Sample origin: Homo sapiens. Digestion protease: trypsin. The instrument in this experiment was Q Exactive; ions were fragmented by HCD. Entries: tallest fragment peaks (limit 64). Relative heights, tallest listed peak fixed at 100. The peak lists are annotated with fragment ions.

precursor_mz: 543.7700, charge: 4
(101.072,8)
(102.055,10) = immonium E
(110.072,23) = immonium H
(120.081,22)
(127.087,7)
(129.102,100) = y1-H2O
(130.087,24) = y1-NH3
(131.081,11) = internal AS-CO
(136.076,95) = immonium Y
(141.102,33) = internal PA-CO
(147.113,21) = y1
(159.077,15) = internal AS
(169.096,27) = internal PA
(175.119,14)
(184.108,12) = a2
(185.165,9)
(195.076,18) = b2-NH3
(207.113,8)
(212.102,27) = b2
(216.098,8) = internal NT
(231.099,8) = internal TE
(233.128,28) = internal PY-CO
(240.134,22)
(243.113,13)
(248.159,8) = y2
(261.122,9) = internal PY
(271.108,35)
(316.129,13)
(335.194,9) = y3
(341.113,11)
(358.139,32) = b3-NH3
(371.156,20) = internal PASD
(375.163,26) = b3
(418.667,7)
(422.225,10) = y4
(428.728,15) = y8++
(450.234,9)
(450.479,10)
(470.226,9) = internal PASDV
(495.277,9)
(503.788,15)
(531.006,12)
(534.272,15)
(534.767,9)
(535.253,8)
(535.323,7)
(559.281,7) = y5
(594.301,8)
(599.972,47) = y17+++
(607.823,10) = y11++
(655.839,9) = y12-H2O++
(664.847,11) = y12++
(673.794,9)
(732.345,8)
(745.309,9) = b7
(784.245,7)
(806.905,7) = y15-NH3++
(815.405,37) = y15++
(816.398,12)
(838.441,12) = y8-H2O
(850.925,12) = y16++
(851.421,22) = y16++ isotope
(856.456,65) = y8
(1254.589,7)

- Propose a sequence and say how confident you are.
  NPYPASDVNTEKPSIHSSTK, probability 0.99

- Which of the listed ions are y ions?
  y1, y2, y3, y4, y5, y8, y11, y12, y15, y16 and y17.

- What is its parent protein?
  Polycomb protein SCMH1 (SCMH1, Q96GD3), residues 244 to 263.

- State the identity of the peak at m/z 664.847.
  What appears at m/z 664.847 is y12++, namely the last 12 residues (NTEKPSIHSSTK), charge 2+.

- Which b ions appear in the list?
  b2, b3 and b7.